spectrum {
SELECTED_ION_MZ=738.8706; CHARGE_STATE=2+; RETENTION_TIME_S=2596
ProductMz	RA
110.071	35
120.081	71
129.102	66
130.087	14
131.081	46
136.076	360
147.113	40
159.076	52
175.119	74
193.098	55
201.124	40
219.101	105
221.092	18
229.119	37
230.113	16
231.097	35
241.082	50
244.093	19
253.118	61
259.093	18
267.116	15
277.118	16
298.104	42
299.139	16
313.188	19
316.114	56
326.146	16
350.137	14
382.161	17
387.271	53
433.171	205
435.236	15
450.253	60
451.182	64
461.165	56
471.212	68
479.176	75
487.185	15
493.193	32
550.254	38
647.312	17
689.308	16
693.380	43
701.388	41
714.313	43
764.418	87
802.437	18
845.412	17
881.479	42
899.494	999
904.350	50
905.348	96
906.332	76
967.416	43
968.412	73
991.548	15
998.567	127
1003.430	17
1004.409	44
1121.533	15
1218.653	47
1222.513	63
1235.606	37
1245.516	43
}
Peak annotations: y1 = 175.119 | y3 = 387.271 | y6 = 701.388 | y7 = 802.437 | y8 = 899.494 | y8(2+) = 450.253 | y9 = 998.567 | y11 = 1218.653 | b2 = 259.093 | b3 = 316.114 | b4 = 479.176 | y8-H2O = 881.479 | b2-H2O = 241.082 | b3-H2O = 298.104 | b4-H2O = 461.165 | a2 = 231.097 | a4 = 451.182 | int GY-CO = 193.098 | int GY = 221.092 | int QD = 244.093 | int EGY = 350.137 | imm(Y) = 136.076
Likeliest peptide: EEGYVPTAQDVLR 99%
Modified residues: none
Formula: C64H101N17O23
Precursor mass error: +0.7 ppm
Matched intensity: 56%
Backbone bonds with an ion: 8 of 12
Protein's organism: Homo sapiens
Neutral mass: 1475.727 Da
Order not fixed by the main ion series: A8-D10, V11-L12

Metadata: Organism: Homo sapiens. Peptides were fragmented with HCD.